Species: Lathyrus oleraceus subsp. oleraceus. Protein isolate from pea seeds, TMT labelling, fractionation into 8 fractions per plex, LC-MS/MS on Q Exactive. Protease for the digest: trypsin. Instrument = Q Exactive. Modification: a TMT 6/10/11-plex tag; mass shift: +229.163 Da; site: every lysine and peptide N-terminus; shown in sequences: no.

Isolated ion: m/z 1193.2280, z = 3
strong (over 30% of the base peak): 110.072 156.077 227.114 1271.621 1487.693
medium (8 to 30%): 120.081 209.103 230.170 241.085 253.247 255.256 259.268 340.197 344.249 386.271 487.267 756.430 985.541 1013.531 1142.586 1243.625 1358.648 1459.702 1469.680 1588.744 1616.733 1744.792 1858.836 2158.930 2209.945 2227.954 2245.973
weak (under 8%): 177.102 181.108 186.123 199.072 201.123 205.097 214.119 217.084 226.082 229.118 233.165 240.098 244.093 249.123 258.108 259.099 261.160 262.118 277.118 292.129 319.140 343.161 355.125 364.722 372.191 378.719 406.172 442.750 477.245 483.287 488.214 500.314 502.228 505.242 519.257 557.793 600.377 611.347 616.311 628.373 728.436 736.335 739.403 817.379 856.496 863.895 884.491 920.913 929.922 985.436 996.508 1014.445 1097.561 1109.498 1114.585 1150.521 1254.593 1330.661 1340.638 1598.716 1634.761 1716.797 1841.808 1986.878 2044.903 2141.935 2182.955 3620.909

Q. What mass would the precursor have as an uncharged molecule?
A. The calculation (m/z − 1.00728) × 3 returns 3576.662 Da.

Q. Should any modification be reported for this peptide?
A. Nope.

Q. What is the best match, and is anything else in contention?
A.
1. RGGQQQEEESEEQNEGNSVLSGFNVEFLAH 99%

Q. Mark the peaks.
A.
- imm H, 110.072
- imm F, 120.081
- y1+, 156.077
- internal GF-CO, 177.102
- internal NV-CO, 186.123
- internal LS, 201.123
- internal GF, 205.097
- y2-H2O+, 209.103
- internal NV, 214.119
- internal NE-H2O, 226.082
- y2+, 227.114
- internal VE, 229.118
- intact tag, 230.170
- internal FL-CO, 233.165
- internal QE-H2O, 240.098
- internal NE, 244.093
- internal EF-CO, 249.123
- internal QE, 258.108
- internal FL, 261.160
- internal FN, 262.118
- internal EF, 277.118
- internal SGF, 292.129
- internal GFN, 319.140
- y3+, 340.197
- internal NVE, 343.161
- b5++, 378.719
- b1+, 386.271
- internal SGFN, 406.172
- b6++, 442.750
- b3-NH3+, 483.287
- y4+, 487.267
- b3+, 500.314
- a4+, 600.377
- b4-NH3+, 611.347
- y5+, 616.311
- b4+, 628.373
- a5+, 728.436
- b5-NH3+, 739.403
- b5+, 756.430
- a6+, 856.496
- b13-H2O++, 863.895
- b6+, 884.491
- b14-H2O++, 920.913
- b14++, 929.922
- b15-H2O++, 985.436
- a7+, 985.541
- b7-NH3+, 996.508
- b7+, 1013.531
- b16-NH3++, 1014.445
- a9+, 1243.625
- b9-NH3+, 1254.593
- b9+, 1271.621
- a10+, 1330.661
- b10-H2O+, 1340.638
- b10+, 1358.648
- a11+, 1459.702
- b11-H2O+, 1469.680
- b11+, 1487.693
- a12+, 1588.744
- b12-H2O+, 1598.716
- b12+, 1616.733
- a13+, 1716.797
- b13+, 1744.792
- b14-NH3+, 1841.808
- b14+, 1858.836
- b16+, 2044.903
- b17-NH3+, 2141.935
- b17+, 2158.930
- b18-H2O+, 2227.954
- b18+, 2245.973

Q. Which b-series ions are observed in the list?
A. b1, b3, b4, b5, b6, b7, b9, b10, b11, b12, b13, b14, b16, b17 and b18.